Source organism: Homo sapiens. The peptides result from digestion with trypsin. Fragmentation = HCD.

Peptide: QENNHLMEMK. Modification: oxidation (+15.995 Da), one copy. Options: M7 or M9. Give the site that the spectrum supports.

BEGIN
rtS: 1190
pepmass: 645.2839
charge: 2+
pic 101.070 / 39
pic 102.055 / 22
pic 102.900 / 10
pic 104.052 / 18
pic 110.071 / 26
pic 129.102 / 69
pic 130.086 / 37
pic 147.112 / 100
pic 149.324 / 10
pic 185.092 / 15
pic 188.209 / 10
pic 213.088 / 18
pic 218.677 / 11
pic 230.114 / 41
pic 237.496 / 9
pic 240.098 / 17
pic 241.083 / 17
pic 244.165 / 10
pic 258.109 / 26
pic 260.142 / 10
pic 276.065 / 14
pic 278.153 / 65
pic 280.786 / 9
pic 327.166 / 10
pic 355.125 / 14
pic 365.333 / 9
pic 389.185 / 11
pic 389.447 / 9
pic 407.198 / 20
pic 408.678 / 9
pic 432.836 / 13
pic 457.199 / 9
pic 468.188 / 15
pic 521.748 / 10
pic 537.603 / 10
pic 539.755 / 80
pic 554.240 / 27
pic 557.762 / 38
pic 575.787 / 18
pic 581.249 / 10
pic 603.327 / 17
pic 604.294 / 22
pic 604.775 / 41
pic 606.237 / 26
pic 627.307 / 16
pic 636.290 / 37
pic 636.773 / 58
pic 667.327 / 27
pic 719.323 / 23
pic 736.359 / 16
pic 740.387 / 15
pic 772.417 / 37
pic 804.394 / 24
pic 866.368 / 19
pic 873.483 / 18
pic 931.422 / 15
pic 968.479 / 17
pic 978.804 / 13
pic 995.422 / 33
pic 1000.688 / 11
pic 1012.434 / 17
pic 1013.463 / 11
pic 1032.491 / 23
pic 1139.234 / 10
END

The signal assigned to y2 at 278.153, y3 at 407.198 and b8 at 1012.434 is compatible with M7 and not with M9. M7 is the site: QENNHLM[Oxidation]EMK.

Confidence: almost certain
Interpreted peaks: 147.112 [y1], 129.102 [y1-H2O], 278.153 [y2], 636.773 [precursor-NH3++], 230.114 [a2], 101.070 [a1], 130.086 [y1-NH3], 636.290 [precursor-H2O++], 667.327 [y5], 554.240 [y4], 606.237 [b5-NH3], 258.109 [b2], 110.071 [H immonium], 719.323 [b6-NH3], 102.055 [E immonium], 407.198 [y3], 104.052 [M immonium], 241.083 [b2-NH3], 1012.434 [b8], 240.098 [b2-H2O], 468.188 [b4-H2O], 355.125 [b3-NH3], 389.185 [y3-H2O], 581.249 [y9++], 260.142 [y2-H2O]